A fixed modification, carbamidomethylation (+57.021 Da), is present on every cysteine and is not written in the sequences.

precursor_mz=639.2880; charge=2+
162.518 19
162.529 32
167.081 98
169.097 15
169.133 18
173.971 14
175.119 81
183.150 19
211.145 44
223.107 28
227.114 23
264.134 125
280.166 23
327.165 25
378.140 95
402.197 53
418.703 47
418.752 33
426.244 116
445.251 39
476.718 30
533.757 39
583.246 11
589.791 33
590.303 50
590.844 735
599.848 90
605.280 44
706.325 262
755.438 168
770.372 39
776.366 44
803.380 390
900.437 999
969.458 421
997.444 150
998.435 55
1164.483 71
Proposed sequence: LPS[Phospho]PPTCGAAAR - 99%
Mass error: -1.6 ppm
Share of listed intensity explained: 57%
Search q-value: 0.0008
Neutral mass: 1276.561 Da
Assignments:
y9 900.437
y10-H3PO4 969.458
y8 803.380
y7 706.325
b3 378.140
y1 175.119
y11 1164.483
y8^2+ 402.197
precursor-H3PO4^2+ 590.303
y6 605.280
b2 211.145
y5 445.251
y11-H3PO4^2+ 533.757
b3-H3PO4 280.166
a2 183.150

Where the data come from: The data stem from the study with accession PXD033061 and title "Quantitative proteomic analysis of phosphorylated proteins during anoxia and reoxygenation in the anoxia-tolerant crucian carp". Sample from Carassius carassius. Sample conditions: material: brain; extract: phosphopeptides (TiO2 enrichment). Digestion was done with trypsin. The measurements were made on Q Exactive.